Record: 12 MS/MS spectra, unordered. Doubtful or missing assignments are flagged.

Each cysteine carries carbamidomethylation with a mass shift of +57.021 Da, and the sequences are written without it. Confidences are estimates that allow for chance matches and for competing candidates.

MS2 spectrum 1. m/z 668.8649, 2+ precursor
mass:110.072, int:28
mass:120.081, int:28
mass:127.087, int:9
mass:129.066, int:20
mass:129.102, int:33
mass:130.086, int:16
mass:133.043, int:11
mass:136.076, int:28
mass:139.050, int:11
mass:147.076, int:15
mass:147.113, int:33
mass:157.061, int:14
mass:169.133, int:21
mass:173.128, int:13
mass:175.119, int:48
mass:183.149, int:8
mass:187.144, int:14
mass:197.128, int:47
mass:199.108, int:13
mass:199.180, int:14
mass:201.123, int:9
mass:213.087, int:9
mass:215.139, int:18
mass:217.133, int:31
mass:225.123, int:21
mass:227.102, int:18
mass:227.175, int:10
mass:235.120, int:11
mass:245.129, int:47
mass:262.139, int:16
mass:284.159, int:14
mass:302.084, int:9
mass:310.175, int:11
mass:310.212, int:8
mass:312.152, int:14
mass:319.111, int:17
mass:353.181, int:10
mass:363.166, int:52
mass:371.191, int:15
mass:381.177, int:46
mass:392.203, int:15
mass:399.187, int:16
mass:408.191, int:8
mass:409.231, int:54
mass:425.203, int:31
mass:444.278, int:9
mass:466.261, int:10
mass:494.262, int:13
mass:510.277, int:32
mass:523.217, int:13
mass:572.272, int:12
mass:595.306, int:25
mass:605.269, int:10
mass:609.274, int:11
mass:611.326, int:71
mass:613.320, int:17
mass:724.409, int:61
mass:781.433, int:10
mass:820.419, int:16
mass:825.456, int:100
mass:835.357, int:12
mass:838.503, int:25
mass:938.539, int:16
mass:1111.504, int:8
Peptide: [-17.0265]-QLSSLTLTTPHR [high]
Explained intensity: 52% | Protein: Large ribosomal subunit protein mL42 (SFRICE_009326, A0A2H1X136)
Interpreted peaks: 175.119 = y1 | 409.231 = y3 | 510.277 = y4 | 611.326 = y5 | 724.409 = y6 | 825.456 = y7 | 938.539 = y8 | 225.123 = b2 | 312.152 = b3 | 399.187 = b4 | 613.320 = b6 | 392.203 = y3-NH3 | 381.177 = b4-H2O | 494.262 = b5-H2O | 595.306 = b6-H2O | 197.128 = a2 | 284.159 = a3 | 371.191 = a4 | 173.128 = internal LS-CO | 187.144 = internal LT-CO | 199.108 = internal TP | 201.123 = internal LS | 215.139 = internal LT | 235.120 = internal PH | 110.072 = imm(H)

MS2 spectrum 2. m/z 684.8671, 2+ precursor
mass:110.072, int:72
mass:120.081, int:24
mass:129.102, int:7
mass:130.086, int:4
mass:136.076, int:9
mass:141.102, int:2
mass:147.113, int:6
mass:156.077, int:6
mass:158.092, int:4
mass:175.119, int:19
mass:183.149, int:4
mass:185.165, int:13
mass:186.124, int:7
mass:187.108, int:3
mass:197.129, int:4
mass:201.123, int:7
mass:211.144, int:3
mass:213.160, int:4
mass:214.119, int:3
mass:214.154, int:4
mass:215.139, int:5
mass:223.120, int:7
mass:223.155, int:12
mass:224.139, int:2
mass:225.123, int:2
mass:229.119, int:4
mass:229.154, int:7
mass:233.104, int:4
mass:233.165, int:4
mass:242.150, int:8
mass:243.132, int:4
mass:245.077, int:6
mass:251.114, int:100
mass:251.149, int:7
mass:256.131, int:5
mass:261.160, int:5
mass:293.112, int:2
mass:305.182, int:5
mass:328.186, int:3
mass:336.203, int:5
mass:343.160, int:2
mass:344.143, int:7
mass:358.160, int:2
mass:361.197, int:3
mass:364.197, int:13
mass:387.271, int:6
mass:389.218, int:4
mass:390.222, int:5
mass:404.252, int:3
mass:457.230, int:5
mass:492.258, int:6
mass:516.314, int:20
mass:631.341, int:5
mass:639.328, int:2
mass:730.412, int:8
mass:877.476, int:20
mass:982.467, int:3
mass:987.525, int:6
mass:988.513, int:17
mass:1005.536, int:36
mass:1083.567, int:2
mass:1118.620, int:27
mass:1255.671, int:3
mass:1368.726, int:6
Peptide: [+42.0106]-AHIQFVDELVR [high]
Explained intensity: 81%
Interpreted peaks: 175.119 = y1 | 387.271 = y3 | 516.314 = y4 | 631.341 = y5 | 730.412 = y6 | 877.476 = y7 | 1005.536 = y8 | 1118.620 = y9 | 1255.671 = y10 | 251.114 = b2 | 364.197 = b3 | 492.258 = b4 | 639.328 = b5 | 982.467 = b8 | 158.092 = y1-NH3 | 987.525 = y8-H2O | 988.513 = y8-NH3 | 233.104 = b2-H2O | 223.120 = a2 | 336.203 = a3 | 1368.726 = prec | 185.165 = internal LV-CO | 213.160 = internal LV | 214.154 = internal IQ-CO | 215.139 = internal EL-CO | 223.155 = internal HI-CO | 225.123 = internal EL-H2O | 242.150 = internal IQ | 243.132 = internal EL | 245.077 = internal DE | 251.149 = internal HI | 344.143 = internal VDE | 358.160 = internal DEL | 389.218 = internal IQF | 457.230 = internal VDEL | 110.072 = imm(H) | 120.081 = imm(F)

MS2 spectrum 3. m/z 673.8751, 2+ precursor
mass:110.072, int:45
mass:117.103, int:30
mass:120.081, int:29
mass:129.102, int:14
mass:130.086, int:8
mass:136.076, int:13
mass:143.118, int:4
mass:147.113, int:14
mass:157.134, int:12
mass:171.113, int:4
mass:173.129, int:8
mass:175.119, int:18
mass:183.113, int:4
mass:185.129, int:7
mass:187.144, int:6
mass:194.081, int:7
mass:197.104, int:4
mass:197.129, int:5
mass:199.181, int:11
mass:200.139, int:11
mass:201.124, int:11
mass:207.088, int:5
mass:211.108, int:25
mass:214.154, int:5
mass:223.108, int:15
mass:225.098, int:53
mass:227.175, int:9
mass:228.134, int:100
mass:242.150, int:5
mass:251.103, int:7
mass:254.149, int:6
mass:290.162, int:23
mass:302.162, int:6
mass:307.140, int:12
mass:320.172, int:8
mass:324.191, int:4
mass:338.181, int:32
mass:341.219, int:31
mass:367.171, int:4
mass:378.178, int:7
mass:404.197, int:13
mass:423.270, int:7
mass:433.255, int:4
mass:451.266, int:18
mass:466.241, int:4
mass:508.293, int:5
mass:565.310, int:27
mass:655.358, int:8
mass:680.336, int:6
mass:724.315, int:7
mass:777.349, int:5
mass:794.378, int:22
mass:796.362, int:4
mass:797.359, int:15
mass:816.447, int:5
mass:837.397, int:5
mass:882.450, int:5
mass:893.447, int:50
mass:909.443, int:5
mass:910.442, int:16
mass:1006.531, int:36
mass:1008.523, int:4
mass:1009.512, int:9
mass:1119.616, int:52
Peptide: VQLIVNDNLYR [high]
Explained intensity: 52%
Interpreted peaks: 175.119 = y1 | 338.181 = y2 | 451.266 = y3 | 565.310 = y4 | 680.336 = y5 | 794.378 = y6 | 893.447 = y7 | 1006.531 = y8 | 1119.616 = y9 | 228.134 = b2 | 341.219 = b3 | 320.172 = y2-H2O | 433.255 = y3-H2O | 777.349 = y6-NH3 | 211.108 = b2-NH3 | 324.191 = b3-NH3 | 200.139 = a2 | 199.181 = internal LI-CO | 214.154 = internal QL-CO | 227.175 = internal LI | 242.150 = internal QL | 136.076 = imm(Y)

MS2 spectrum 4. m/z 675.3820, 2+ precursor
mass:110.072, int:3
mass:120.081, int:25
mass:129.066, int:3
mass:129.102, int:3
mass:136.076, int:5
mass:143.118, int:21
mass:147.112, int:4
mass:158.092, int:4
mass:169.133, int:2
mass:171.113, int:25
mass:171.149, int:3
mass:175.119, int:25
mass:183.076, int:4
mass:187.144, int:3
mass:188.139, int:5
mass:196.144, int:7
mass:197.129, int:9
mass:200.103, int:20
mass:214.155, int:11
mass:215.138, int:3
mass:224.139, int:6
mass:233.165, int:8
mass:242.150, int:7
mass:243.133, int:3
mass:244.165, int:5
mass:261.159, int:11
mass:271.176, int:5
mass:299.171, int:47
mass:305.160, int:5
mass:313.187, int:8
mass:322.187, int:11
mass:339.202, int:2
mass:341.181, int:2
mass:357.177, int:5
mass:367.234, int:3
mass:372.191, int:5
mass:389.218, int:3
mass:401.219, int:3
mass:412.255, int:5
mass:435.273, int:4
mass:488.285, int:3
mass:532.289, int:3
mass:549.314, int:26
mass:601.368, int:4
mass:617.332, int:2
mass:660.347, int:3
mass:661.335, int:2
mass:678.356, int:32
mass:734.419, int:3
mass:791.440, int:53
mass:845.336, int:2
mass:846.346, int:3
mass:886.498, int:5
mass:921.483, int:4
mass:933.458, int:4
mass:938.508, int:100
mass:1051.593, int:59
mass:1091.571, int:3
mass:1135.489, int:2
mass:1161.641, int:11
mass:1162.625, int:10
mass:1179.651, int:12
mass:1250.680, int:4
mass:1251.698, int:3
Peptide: VAQLFLENLFR [high]
Explained intensity: 84%
Interpreted peaks: 175.119 = y1 | 322.187 = y2 | 435.273 = y3 | 549.314 = y4 | 678.356 = y5 | 791.440 = y6 | 938.508 = y7 | 1051.593 = y8 | 1179.651 = y9 | 1250.680 = y10 | 171.113 = b2 | 299.171 = b3 | 412.255 = b4 | 158.092 = y1-NH3 | 305.160 = y2-NH3 | 532.289 = y4-NH3 | 660.347 = y5-H2O | 661.335 = y5-NH3 | 921.483 = y7-NH3 | 1161.641 = y9-H2O | 1162.625 = y9-NH3 | 617.332 = y10-NH3²⁺ | 143.118 = a2 | 271.176 = a3 | 200.103 = internal AQ | 214.155 = internal QL-CO | 215.138 = internal LE-CO | 233.165 = internal LF-CO | 242.150 = internal QL | 243.133 = internal LE | 261.159 = internal LF | 313.187 = internal AQL | 357.177 = internal LEN | 389.218 = internal QLF | 120.081 = imm(F)

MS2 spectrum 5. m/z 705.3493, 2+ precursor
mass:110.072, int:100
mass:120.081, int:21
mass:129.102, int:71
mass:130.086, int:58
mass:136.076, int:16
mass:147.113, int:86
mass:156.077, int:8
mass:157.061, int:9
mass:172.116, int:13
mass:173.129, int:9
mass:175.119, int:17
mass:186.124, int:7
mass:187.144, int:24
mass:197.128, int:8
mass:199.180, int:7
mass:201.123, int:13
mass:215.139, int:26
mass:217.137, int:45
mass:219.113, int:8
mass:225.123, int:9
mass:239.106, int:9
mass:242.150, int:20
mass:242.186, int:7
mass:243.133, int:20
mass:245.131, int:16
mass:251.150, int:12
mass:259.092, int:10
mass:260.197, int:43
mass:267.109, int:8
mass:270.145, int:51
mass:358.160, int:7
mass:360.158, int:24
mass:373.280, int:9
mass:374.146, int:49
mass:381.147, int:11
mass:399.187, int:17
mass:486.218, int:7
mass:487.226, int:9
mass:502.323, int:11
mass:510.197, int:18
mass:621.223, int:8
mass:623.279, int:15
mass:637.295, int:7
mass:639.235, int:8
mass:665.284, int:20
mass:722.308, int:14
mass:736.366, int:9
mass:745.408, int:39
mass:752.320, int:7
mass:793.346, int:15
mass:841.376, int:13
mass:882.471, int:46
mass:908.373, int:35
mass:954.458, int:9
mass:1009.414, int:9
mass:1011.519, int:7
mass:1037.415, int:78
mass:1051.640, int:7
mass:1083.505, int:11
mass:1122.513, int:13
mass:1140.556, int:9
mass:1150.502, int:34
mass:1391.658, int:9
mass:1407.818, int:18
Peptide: AHM[+15.9949]TAHQSELLR [medium]
Interpreted peaks: 175.119 = y1 | 745.408 = y6 | 882.471 = y7 | 665.284 = b6 | 793.346 = b7 | 1009.414 = b9 | 1122.513 = b10 | 110.072 = imm(H)

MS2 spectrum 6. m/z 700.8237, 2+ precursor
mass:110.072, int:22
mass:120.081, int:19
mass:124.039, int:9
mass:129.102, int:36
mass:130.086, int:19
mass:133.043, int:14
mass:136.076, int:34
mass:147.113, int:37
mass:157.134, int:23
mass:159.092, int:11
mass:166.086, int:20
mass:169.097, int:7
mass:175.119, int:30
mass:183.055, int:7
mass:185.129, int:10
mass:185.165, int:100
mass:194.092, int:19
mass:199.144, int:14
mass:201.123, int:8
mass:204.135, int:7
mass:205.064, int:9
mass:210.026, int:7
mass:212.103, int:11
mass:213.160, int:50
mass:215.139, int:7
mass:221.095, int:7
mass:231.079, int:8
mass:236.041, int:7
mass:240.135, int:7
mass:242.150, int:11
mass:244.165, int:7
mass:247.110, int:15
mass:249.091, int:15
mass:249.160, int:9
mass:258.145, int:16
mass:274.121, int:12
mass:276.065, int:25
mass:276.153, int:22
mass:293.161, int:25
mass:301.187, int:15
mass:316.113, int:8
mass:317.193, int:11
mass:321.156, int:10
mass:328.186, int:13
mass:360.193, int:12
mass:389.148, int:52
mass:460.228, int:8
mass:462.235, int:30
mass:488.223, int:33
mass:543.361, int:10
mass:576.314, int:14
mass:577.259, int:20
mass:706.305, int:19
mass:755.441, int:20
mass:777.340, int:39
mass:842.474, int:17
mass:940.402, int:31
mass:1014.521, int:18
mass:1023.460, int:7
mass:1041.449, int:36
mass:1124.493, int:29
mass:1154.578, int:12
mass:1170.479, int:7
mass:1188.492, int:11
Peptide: IVM[+15.9949]TYAEDWEK [high]
Explained intensity: 51% | Protein: Isoleucine--tRNA ligase, cytoplasmic (LOC118274277, A0A2H1W1Y2)
Interpreted peaks: 147.113 = y1 | 276.153 = y2 | 462.235 = y3 | 577.259 = y4 | 706.305 = y5 | 777.340 = y6 | 940.402 = y7 | 1041.449 = y8 | 1188.492 = y9 | 213.160 = b2 | 360.193 = b3 | 129.102 = y1-H2O | 130.086 = y1-NH3 | 258.145 = y2-H2O | 1124.493 = y9-CH4SO | 1170.479 = y9-H2O | 185.165 = a2 | 221.095 = internal M[+15.9949]T-CO | 231.079 = internal M[+15.9949]T-H2O | 247.110 = internal VM[+15.9949] | 249.091 = internal M[+15.9949]T | 316.113 = internal AED | 136.076 = imm(Y) | 159.092 = imm(W)

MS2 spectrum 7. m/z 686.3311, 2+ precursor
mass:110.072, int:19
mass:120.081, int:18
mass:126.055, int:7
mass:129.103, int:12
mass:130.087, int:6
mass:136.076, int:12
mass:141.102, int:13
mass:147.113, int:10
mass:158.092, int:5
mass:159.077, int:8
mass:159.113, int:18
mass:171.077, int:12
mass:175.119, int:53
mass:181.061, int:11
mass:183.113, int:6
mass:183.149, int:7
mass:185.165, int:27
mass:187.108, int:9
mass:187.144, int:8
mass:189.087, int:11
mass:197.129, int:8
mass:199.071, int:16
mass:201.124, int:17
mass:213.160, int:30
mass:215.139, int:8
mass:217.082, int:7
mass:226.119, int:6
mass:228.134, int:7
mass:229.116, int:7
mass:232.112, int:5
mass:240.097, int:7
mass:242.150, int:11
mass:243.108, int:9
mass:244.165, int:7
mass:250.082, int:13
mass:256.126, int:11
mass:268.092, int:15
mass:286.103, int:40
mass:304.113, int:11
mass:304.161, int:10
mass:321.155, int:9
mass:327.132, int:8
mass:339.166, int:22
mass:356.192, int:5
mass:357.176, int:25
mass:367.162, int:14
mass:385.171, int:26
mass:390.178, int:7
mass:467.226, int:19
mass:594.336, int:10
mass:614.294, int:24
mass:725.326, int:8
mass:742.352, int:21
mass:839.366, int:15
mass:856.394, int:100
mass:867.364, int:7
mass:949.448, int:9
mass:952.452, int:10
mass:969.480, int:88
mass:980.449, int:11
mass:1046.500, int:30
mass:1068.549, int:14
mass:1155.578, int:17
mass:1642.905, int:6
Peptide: ESSVINQFYER [high]
Explained intensity: 62%
Interpreted peaks: 175.119 = y1 | 304.161 = y2 | 467.226 = y3 | 614.294 = y4 | 742.352 = y5 | 856.394 = y6 | 969.480 = y7 | 1068.549 = y8 | 1155.578 = y9 | 217.082 = b2 | 304.113 = b3 | 158.092 = y1-NH3 | 725.326 = y5-NH3 | 839.366 = y6-NH3 | 952.452 = y7-NH3 | 199.071 = b2-H2O | 286.103 = b3-H2O | 385.171 = b4-H2O | 189.087 = a2 | 159.113 = internal SV-CO | 185.165 = internal VI-CO | 187.108 = internal SV | 213.160 = internal VI | 228.134 = internal IN | 243.108 = internal NQ | 356.192 = internal INQ | 390.178 = internal NQF | 120.081 = imm(F) | 136.076 = imm(Y)

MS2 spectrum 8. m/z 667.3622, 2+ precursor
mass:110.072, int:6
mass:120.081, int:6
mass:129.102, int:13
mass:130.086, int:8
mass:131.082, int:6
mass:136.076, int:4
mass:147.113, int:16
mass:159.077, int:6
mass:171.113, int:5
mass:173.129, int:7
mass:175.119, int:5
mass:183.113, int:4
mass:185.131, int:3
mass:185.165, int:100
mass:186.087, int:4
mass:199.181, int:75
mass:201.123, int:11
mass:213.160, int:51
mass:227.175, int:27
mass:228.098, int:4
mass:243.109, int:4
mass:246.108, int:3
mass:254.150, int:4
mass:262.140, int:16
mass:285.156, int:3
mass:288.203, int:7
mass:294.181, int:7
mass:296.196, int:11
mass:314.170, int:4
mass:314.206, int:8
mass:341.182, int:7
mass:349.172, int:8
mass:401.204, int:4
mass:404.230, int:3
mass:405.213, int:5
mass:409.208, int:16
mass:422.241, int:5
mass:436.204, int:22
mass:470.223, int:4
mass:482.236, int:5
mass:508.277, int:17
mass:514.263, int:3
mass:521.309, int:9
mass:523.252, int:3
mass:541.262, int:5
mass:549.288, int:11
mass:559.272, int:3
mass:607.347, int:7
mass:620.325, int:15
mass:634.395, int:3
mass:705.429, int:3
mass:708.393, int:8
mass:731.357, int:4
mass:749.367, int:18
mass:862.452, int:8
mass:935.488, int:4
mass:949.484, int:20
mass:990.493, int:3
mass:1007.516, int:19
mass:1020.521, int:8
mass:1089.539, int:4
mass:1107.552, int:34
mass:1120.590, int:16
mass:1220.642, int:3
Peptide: LLSASIEALSSDK [high]
Explained intensity: 52%
Interpreted peaks: 147.113 = y1 | 262.140 = y2 | 349.172 = y3 | 436.204 = y4 | 549.288 = y5 | 620.325 = y6 | 749.367 = y7 | 862.452 = y8 | 949.484 = y9 | 1020.521 = y10 | 1107.552 = y11 | 1220.642 = y12 | 227.175 = b2 | 314.206 = b3 | 129.102 = y1-H2O | 130.086 = y1-NH3 | 731.357 = y7-H2O | 1089.539 = y11-H2O | 296.196 = b3-H2O | 199.181 = a2 | 131.082 = internal SA-CO | 159.077 = internal SA | 173.129 = internal LS-CO | 183.113 = internal LS-H2O | 201.123 = internal LS | 228.098 = internal SAS-H2O | 246.108 = internal SAS | 314.170 = internal IEA | 401.204 = internal ASIE

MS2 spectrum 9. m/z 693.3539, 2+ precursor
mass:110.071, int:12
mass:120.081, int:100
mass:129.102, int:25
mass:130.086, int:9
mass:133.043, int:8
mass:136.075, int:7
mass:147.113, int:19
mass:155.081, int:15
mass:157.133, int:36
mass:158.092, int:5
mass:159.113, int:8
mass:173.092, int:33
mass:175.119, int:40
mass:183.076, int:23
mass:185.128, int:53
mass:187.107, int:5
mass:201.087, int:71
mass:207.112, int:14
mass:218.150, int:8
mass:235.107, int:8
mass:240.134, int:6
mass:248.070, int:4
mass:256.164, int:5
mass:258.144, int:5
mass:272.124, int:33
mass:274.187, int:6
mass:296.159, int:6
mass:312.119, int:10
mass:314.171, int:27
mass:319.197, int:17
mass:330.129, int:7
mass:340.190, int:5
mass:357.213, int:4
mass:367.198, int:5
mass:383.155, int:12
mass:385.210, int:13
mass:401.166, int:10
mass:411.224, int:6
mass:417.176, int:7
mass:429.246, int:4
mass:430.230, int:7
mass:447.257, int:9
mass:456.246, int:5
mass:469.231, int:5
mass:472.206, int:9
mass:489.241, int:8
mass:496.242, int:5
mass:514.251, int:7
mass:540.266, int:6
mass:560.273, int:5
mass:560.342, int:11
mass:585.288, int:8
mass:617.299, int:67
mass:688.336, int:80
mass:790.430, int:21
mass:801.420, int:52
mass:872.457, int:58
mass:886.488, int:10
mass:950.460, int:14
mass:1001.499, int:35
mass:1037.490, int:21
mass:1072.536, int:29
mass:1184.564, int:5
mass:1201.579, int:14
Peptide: LAEAEALAGANAER [high]
Explained intensity: 63%
Interpreted peaks: 175.119 = y1 | 489.241 = y4 | 560.273 = y5 | 617.299 = y6 | 688.336 = y7 | 801.420 = y8 | 872.457 = y9 | 1001.499 = y10 | 1072.536 = y11 | 1201.579 = y12 | 185.128 = b2 | 314.171 = b3 | 385.210 = b4 | 514.251 = b5 | 585.288 = b6 | 158.092 = y1-NH3 | 296.159 = b3-H2O | 367.198 = b4-H2O | 496.242 = b5-H2O | 157.133 = a2 | 357.213 = a4 | 173.092 = internal AE-CO | 183.076 = internal AE-H2O | 201.087 = internal AE | 256.164 = internal ALA | 272.124 = internal AEA | 312.119 = internal EAE-H2O | 330.129 = internal EAE | 401.166 = internal AEAE

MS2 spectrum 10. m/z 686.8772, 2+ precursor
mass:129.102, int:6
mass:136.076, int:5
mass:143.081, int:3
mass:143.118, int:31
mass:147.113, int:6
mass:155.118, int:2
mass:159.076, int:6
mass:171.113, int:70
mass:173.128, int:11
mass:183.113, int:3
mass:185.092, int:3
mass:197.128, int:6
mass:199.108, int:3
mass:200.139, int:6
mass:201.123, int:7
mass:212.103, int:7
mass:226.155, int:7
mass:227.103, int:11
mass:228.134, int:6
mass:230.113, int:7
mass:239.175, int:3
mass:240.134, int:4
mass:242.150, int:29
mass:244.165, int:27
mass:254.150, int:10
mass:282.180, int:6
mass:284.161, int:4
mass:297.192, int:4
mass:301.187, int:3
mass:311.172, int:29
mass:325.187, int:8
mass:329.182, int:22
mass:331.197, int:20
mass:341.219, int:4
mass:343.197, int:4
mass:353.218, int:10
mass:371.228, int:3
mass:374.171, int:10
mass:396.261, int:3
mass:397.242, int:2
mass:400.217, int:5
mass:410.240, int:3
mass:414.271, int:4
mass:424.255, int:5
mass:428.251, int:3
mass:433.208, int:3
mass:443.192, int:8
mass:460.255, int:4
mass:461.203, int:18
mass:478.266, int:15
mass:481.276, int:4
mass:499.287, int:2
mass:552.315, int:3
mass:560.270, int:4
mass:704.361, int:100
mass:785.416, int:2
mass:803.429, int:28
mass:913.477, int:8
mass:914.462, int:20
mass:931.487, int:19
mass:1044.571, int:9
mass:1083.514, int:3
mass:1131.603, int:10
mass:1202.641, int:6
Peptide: VAASIQVPEFSPK [high]
Explained intensity: 87% | Protein: E1 ubiquitin-activating enzyme (LOC118269427, A0A2H1X2R9)
Interpreted peaks: 147.113 = y1 | 244.165 = y2 | 331.197 = y3 | 478.266 = y4 | 704.361 = y6 | 803.429 = y7 | 931.487 = y8 | 1044.571 = y9 | 1131.603 = y10 | 1202.641 = y11 | 171.113 = b2 | 242.150 = b3 | 329.182 = b4 | 129.102 = y1-H2O | 226.155 = y2-H2O | 460.255 = y4-H2O | 785.416 = y7-H2O | 913.477 = y8-H2O | 914.462 = y8-NH3 | 311.172 = b4-H2O | 424.255 = b5-H2O | 552.315 = b6-H2O | 143.118 = a2 | 301.187 = a4 | 143.081 = internal AA | 159.076 = internal AS | 173.128 = internal SI-CO | 183.113 = internal SI-H2O | 185.092 = internal SP | 197.128 = internal VP | 199.108 = internal PE-CO | 200.139 = internal QV-CO | 201.123 = internal SI | 212.103 = internal AAS-H2O | 227.103 = internal PE | 228.134 = internal QV | 230.113 = internal AAS | 325.187 = internal QVP | 341.219 = internal IQV | 343.197 = internal AASI | 374.171 = internal PEF | 400.217 = internal ASIQ | 428.251 = internal SIQV | 461.203 = internal PEFS

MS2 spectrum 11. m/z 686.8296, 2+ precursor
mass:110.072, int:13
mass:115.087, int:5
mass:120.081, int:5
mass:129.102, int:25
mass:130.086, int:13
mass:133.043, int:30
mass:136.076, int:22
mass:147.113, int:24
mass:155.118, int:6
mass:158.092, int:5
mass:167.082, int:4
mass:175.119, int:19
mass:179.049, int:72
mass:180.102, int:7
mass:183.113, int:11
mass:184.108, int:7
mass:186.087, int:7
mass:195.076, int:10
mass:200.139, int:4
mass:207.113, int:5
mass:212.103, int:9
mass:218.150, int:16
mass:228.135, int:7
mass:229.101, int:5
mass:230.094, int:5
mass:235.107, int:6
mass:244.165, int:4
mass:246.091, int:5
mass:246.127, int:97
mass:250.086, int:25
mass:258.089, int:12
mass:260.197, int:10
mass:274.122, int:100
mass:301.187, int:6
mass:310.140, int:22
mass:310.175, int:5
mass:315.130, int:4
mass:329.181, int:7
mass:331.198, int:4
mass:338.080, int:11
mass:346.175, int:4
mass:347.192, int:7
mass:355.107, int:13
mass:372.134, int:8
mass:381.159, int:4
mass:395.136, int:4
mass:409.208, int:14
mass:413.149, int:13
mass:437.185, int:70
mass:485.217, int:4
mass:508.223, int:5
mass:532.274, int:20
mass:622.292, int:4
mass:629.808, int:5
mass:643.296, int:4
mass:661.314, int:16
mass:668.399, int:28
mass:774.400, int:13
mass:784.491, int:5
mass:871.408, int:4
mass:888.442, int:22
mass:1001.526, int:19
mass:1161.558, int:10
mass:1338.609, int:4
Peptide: NPCLNLEGQEAK [high]
Explained intensity: 30% | Protein: Protein kibra isoform X1 (LOC118271277, A0A9R0DRH1)
Interpreted peaks: 147.113 = y1 | 218.150 = y2 | 347.192 = y3 | 532.274 = y5 | 661.314 = y6 | 774.400 = y7 | 888.442 = y8 | 1001.526 = y9 | 1161.558 = y10 | 629.808 = y11²⁺ | 212.103 = b2 | 372.134 = b3 | 485.217 = b4 | 129.102 = y1-H2O | 130.086 = y1-NH3 | 200.139 = y2-H2O | 329.181 = y3-H2O | 871.408 = y8-NH3 | 195.076 = b2-NH3 | 355.107 = b3-NH3 | 184.108 = a2 | 315.130 = internal EGQ | 133.043 = imm(C(cam))

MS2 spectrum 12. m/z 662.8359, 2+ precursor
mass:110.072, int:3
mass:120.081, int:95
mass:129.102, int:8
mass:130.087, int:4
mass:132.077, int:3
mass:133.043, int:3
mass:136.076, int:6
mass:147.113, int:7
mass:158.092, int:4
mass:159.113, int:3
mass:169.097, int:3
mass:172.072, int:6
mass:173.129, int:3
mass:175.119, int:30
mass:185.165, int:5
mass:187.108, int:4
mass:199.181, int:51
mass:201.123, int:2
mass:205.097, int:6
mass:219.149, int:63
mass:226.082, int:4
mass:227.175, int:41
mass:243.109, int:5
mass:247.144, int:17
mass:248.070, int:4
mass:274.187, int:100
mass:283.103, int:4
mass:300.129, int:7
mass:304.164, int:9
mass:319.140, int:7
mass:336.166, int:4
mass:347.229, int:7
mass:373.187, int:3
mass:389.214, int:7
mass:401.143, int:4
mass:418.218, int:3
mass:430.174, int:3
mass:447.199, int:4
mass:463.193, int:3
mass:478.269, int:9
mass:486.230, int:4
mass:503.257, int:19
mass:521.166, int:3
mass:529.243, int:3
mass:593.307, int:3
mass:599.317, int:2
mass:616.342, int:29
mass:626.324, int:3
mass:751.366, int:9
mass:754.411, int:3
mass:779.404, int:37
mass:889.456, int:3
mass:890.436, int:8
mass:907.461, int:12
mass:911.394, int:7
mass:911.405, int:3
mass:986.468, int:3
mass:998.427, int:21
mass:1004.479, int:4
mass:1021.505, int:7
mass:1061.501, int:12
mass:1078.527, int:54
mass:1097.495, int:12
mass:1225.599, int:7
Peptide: VFGNQYINDVR [high]
Explained intensity: 69%
Interpreted peaks: 175.119 = y1 | 274.187 = y2 | 389.214 = y3 | 503.257 = y4 | 616.342 = y5 | 779.404 = y6 | 907.461 = y7 | 1021.505 = y8 | 1078.527 = y9 | 1225.599 = y10 | 247.144 = b2 | 304.164 = b3 | 158.092 = y1-NH3 | 486.230 = y4-NH3 | 599.317 = y5-NH3 | 889.456 = y7-H2O | 890.436 = y7-NH3 | 1004.479 = y8-NH3 | 1061.501 = y9-NH3 | 529.243 = b5-NH3 | 219.149 = a2 | 172.072 = internal GN | 205.097 = internal FG | 243.109 = internal NQ | 300.129 = internal GNQ | 319.140 = internal FGN | 447.199 = internal FGNQ | 463.193 = internal GNQY | 120.081 = imm(F) | 136.076 = imm(Y)

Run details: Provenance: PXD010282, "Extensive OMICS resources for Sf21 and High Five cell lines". Organisms in this study: Spodoptera frugiperda and Trichoplusia ni. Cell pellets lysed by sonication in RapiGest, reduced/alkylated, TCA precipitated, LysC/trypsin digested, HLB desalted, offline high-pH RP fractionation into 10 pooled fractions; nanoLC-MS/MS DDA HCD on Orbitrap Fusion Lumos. Proteins were subjected to digestion with trypsin. Charge deconvolution was applied to those fragments whose charge was readable.